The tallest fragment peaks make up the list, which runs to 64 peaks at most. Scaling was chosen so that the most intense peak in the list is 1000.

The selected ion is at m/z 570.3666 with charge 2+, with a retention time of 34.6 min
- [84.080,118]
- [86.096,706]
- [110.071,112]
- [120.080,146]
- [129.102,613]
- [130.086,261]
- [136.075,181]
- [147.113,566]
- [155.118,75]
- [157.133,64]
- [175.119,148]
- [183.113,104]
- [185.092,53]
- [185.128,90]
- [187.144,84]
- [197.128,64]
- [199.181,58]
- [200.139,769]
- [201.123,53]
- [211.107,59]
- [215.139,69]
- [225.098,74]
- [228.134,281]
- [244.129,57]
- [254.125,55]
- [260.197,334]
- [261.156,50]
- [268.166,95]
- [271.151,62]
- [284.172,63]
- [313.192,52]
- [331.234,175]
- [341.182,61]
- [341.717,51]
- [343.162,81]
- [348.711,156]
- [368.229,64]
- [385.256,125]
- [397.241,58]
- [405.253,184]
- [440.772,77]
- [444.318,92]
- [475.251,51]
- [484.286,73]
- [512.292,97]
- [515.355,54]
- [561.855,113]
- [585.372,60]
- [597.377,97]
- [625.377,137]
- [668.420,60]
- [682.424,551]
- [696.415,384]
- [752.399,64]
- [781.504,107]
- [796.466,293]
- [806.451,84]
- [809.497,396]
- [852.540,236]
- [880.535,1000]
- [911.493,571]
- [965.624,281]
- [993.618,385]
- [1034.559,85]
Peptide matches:
1) NRLQLALALK 99%
PTMs: none | Chemical formula: C51H94N16O13 | Monoisotopic mass: 1138.7186 Da | Precursor mass error: +0.0 ppm | Intensity explained: 58% | Backbone bonds with an ion: 7 of 9 | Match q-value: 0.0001 | Source protein: Energy-dependent translational throttle protein EttA (ettA, A0A246EX97) | Location: 462-471 | Measured neutral mass: 1138.719 Da | Stretches of unproven order: N1-R2, L3-Q4
Peak annotations: imm. K-NH3 84.080, imm. L/I 86.096, y1-H2O 129.102, y1-NH3 130.086, y1 147.113, internal LA-CO 157.133, internal LA 185.128, b2-NH3 254.125, y2 260.197, b2 271.151, b5++ 313.192, y3 331.234, b6++ 348.711, b7++ 405.253, b8++ 440.772, y4 444.318, b4 512.292, y5 515.355, p-NH3++ 561.855, b5 625.377, a6 668.420, b6 696.415, a7 781.504, b7 809.497, a8 852.540, b8 880.535, a9 965.624, b9 993.618
Likely co-fragmented peptide: NIDNPSLPIR, charge 2, m/z 569.81; its peaks: y1 175.119, b2 228.134, b3 343.162, y3 385.256, y5 585.372, y6 682.424, y7 796.466, y8 911.493

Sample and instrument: Biological source: Prevotella intermedia ATCC 25611 = DSM 20706. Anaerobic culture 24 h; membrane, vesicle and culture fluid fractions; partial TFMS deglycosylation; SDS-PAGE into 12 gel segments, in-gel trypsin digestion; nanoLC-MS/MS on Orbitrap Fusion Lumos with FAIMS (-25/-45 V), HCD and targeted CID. Sample conditions: strain: ATCC 25611; medium: brain-heart infusion and tryptic soy broth with hemin, vitamin K and cysteine; time: 24 h growth. The peptides come from proteins digested with trypsin. The instrument used was Orbitrap Fusion Lumos.